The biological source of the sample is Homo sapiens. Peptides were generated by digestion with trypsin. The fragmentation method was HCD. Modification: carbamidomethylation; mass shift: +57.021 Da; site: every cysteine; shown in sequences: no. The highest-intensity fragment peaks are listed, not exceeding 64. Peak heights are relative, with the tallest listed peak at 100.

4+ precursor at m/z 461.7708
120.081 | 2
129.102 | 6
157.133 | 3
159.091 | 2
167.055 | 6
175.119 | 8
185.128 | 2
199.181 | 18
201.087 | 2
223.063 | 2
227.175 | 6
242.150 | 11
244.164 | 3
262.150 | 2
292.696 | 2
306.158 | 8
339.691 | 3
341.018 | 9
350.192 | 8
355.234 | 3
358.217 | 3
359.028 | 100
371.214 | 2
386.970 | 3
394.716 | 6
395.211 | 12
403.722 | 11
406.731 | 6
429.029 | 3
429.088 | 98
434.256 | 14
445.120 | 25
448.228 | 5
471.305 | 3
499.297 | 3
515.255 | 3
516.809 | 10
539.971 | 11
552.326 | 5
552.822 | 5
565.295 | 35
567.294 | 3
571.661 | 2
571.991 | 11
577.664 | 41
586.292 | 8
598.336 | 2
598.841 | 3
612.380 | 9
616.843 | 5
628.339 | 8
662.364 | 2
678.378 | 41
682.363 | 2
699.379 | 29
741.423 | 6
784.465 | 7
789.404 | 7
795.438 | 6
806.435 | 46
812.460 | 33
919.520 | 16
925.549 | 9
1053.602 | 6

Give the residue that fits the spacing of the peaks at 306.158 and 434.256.
They sit 128.098 apart, and that matches lysine (K) (residue mass 128.095).

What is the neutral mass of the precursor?
In daltons, 1843.054, from (m/z − 1.00728) × 4.

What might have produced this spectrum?
ILRTQEAIIQIMKMR [99%]

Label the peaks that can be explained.
157.133,int. AI-CO
175.119,y1
185.128,int. AI
199.181,a2
201.087,int. EA
227.175,b2
242.150,int. IQ
306.158,y2
339.691,y5 2+
355.234,int. IIQ
371.214,b6 2+
395.211,y6-NH3 2+
403.722,y6 2+
406.731,b7 2+
434.256,y3
499.297,int. LRTQ
515.255,int. RTQE
516.809,y8 2+
539.971,y13 3+
552.326,y9 2+
565.295,y4
577.664,y14 3+
612.380,b5
616.843,y10 2+
678.378,y5
741.423,b6
784.465,a7
789.404,y6-NH3
795.438,b7-NH3
806.435,y6
812.460,b7
919.520,y7
925.549,b8

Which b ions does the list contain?
b2, b5, b6, b7 and b8.

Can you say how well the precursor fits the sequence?
Compared with the calculated m/z (461.7707), the error amounts to +0.3 ppm.

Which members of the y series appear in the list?
y1, y2, y3, y4, y5, y6, y7, y8, y9, y10, y13 and y14.

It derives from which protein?
Cullin-5 (CUL5, Q93034), residues 712 to 726.